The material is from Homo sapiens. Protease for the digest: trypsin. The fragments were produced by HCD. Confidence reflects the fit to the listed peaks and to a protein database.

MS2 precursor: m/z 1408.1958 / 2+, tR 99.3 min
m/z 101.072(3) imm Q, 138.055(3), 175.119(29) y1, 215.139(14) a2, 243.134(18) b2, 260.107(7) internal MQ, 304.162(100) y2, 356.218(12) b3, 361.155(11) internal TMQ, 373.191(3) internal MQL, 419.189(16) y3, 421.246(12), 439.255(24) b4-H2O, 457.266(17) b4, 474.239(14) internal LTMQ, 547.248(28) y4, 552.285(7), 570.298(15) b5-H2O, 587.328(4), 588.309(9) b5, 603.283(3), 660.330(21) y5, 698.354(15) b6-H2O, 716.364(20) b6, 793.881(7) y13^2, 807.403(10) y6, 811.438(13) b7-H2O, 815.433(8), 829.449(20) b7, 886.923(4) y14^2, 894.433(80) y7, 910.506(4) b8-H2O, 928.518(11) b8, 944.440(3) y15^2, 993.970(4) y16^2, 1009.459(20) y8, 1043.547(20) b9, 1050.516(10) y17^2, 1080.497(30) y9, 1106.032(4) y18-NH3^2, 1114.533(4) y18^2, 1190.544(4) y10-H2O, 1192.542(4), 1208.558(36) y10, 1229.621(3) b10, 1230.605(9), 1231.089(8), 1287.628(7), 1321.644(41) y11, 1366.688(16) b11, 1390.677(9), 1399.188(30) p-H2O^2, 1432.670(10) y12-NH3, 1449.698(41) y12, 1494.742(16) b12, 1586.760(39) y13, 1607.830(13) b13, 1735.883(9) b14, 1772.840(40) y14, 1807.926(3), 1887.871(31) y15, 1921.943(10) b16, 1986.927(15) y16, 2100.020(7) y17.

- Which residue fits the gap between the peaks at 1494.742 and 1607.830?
  The peaks are 113.088 apart, matching leucine or isoleucine (L/I) with residue mass 113.084.

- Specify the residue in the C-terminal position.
  The residue is arginine (R).

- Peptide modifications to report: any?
  No modification to report.

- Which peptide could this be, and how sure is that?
  ELLTMQLVDWHQLQADSFIQDER
Match probability: 0.99

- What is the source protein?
  Nuclear pore complex protein Nup98-Nup96 (NUP98, P52948), residues 1373 to 1395.